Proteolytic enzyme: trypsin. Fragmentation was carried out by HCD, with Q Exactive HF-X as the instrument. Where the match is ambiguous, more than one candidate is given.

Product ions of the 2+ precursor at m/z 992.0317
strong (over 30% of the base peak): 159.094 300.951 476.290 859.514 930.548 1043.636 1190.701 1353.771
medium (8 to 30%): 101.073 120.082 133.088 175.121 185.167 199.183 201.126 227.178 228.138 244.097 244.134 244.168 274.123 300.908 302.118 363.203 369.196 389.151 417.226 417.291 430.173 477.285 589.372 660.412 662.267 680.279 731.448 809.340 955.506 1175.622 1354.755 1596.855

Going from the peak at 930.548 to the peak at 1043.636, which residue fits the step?
Observed 113.088, residue mass 113.084, matched to leucine or isoleucine (L/I).

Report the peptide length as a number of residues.
Residues: 17.

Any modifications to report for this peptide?
None.

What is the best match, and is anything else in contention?
1. ISWDQYFIAQAAILSTR	high, 99%

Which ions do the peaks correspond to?
175.121 -> y1+ +R; 363.203 -> y3+ +ST; 476.290 -> y4+ +L; 589.372 -> y5+ +I; 660.412 -> y6+ +A; 731.448 -> y7+ +A; 859.514 -> y8+ +Q; 930.548 -> y9+ +A; 1043.636 -> y10+ +I; 1190.701 -> y11+ +F; 1353.771 -> y12+ +Y; 1596.855 -> y14+ +DQ; 201.126 -> b2+ +IS; 369.196 -> b3-H2O+; 199.183 -> internal-IL-CO; 227.178 -> internal-IL; 244.097 -> internal-DQ; 274.123 -> internal-SW; 302.118 -> internal-WD; 389.151 -> internal-SWD; 101.073 -> imm(Q); 120.082 -> imm(F); 159.094 -> imm(W)

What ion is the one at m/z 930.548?
The peak at m/z 930.548 belongs to y9+, i.e. the last 9 residues (AQAAILSTR), charge 1+.

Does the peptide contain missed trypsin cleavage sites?
Missed cleavages: none.

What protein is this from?
Competence protein ComE (KII88_02805, A0AB35FYP2, Leuconostoc gelidum), residues 6 to 22 (other genes whose proteins hold it: 1).

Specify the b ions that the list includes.
b2.